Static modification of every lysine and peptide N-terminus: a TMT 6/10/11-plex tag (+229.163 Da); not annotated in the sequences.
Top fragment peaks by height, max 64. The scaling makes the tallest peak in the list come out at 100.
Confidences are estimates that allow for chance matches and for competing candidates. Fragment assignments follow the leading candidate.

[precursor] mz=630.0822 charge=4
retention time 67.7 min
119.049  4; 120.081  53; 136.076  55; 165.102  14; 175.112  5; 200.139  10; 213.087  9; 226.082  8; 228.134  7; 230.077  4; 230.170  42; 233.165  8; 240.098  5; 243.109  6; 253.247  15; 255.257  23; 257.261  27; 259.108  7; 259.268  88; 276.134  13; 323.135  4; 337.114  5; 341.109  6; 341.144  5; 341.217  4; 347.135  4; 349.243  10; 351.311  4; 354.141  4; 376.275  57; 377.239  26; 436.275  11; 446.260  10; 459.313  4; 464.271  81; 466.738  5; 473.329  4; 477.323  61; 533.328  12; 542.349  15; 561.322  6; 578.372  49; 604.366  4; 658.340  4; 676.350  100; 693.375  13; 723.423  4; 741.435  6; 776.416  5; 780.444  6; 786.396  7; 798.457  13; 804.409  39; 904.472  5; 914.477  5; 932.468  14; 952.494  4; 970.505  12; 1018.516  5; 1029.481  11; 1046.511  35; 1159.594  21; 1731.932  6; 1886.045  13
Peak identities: {"y(1) +K": 376.275, "y(2) +T": 477.323, "y(3) +T": 578.372, "y(4) +Y": 741.435, "y(5) +G": 798.457, "y(7) +GD": 970.505, "b(1) +F": 377.239, "b(2) +S": 464.271, "b(3) +P": 561.322, "b(4) +D": 676.350, "b(5) +Q": 804.409, "b(6) +Q": 932.468, "b(7) +N": 1046.511, "b(8) +L": 1159.594, "y(2)-H2O": 459.313, "y(4)-H2O": 723.423, "y(5)-H2O": 780.444, "y(7)-H2O": 952.494, "y(16)-H2O++": 1018.516, "b(2)-H2O": 446.260, "b(4)-H2O": 658.340, "b(5)-H2O": 786.396, "b(7)-NH3": 1029.481, "a(1)": 349.243, "a(2)": 436.275, "a(3)": 533.328, "a(5)": 776.416, "a(6)": 904.472, "internal NL-CO": 200.139, "internal PD": 213.087, "internal NL": 228.134, "internal GDG": 230.077, "internal QN": 243.109, "internal FQ": 276.134, "internal PDQ": 341.144, "internal NLI": 341.217, "immonium F": 120.081, "immonium Y": 136.076, "intact tag": 230.170}
Likeliest peptide: FSPDQQNLIFQGDGYTTK
Probability correct: 99%
Modifications: only the fixed ones; Mass error: +1.7 ppm; Bonds covered: 14 of 17; Neutral mass: 2516.300 Da; Residues whose order the peaks leave open: I9-Q11, G12-D13

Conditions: Biological source: Lathyrus oleraceus subsp. oleraceus. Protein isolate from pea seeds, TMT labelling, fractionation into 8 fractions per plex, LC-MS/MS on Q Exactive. Sample details: material: seed protein isolate. Digestion was done with trypsin. Instrument: Q Exactive.